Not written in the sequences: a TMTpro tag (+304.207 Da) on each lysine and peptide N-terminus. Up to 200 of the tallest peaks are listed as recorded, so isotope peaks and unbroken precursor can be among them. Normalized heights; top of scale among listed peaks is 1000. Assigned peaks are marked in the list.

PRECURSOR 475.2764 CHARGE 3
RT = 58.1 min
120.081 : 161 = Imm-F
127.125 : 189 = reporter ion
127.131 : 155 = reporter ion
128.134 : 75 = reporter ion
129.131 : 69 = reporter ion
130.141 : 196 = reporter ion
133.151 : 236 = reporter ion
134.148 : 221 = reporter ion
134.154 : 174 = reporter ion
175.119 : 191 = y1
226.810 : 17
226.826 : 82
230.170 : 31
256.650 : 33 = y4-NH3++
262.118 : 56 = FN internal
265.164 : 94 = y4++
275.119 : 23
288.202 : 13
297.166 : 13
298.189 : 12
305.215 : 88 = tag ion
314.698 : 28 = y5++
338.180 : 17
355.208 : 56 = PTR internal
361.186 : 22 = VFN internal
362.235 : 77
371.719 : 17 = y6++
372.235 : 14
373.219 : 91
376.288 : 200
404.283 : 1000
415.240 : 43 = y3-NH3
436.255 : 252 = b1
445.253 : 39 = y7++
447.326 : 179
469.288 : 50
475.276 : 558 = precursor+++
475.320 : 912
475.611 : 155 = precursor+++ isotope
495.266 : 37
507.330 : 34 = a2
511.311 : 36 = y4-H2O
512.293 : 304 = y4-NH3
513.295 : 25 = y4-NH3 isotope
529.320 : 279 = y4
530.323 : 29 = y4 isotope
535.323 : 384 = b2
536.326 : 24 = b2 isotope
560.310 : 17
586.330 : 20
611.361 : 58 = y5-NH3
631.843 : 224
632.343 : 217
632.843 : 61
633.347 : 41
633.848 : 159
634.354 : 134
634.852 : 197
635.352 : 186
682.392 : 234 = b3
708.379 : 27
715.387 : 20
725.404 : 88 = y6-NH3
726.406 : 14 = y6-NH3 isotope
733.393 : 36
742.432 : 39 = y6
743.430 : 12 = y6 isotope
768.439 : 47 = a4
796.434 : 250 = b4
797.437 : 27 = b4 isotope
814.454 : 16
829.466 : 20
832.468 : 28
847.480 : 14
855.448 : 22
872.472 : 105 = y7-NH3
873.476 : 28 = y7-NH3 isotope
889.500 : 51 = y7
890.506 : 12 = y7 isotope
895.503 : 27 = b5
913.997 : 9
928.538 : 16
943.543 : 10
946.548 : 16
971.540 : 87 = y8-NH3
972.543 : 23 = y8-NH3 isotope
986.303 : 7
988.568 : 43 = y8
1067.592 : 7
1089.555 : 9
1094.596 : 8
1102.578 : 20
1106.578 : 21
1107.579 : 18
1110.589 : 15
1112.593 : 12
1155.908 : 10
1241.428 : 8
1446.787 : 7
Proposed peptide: MVFNVPTRR
Match probability: 0.99
Alternative assignments: -
PTMs: only the fixed ones; Formula: C57[13C]7H107N17[15N]2O15S; Share of listed intensity explained: 55%; Backbone bonds with an ion: 6 of 8; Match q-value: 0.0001; Precursor neutral mass: 1422.807 Da; Residues the ladder does not order: P6-R8

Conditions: Enzyme used for proteolysis: trypsin. Source instrument: Orbitrap Fusion Lumos.